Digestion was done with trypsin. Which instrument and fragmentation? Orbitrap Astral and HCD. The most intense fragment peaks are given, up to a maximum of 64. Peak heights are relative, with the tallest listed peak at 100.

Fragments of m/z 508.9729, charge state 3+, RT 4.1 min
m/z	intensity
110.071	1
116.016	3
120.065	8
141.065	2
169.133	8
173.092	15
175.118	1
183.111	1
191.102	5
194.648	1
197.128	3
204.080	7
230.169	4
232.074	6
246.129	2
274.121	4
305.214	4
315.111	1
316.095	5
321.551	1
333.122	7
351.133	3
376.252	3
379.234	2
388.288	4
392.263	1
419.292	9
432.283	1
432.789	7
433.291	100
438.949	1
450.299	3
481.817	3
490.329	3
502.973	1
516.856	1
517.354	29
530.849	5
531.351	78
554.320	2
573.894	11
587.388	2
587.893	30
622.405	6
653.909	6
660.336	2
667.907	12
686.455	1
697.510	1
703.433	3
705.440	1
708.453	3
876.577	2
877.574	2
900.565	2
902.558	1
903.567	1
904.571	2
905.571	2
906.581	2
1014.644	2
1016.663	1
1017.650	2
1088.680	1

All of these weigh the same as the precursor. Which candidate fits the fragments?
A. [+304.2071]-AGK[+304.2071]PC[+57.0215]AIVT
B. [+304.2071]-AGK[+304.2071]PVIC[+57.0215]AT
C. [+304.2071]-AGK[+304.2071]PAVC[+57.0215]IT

Choose B, [+304.2071]-AGK[+304.2071]PVIC[+57.0215]AT. Ion matches (b and y): 6 for A, 11 for B and 6 for C.

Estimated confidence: 99%
Fragment assignments: b3++ 433.291, b5++ 531.351, b6++ 587.893, y2-H2O 173.092, b7++ 667.907, y1 120.065, PV-CO internal 169.133, C[+57.0215]A-CO internal 204.080, y3-H2O 333.122, C[+57.0215]A internal 232.074, y2 191.102, cleaved tag 305.214, IC[+57.0215] internal 274.121, b4++ 481.817, b1 376.252, y3 351.133, b8++ 703.433, PV internal 197.128, GK[+304.2071] internal 490.329, y6 660.336, IC[+57.0215]-CO internal 246.129, precursor-H2O+++ 502.973, GK[+304.2071]PV internal 686.455